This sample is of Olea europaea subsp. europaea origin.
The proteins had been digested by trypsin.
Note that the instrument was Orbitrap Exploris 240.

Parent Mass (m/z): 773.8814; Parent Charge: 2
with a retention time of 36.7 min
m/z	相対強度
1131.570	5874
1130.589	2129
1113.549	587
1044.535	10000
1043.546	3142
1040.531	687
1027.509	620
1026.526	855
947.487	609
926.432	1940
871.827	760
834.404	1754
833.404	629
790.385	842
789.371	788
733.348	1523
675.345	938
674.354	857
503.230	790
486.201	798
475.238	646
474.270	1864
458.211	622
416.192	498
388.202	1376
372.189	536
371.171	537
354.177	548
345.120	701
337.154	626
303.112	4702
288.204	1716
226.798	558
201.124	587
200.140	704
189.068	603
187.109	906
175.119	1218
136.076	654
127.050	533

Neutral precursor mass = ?
Neutral mass = 2 × (m/z − 1.00728) = 1545.748 Da.

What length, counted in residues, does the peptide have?
It has 15 residues.

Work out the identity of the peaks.
175.119 (y1); 288.204 (y2); 474.270 (y4); 675.345 (y6); 833.404 (y8); 1043.546 (y10); 1130.589 (y11); 189.068 (b2); 1026.526 (y10-NH3); 1113.549 (y11-NH3); 486.201 (b5-H2O)

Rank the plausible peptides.
MGDISPLTGSNGEIR, firm, 99%

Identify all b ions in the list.
b2.

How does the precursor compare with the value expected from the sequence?
The theoretical m/z is 773.8801, which gives an error of +1.6 ppm.

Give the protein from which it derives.
Peroxidase (OLEA9_A077409, A0A8S0VKP1), residues 348 to 362.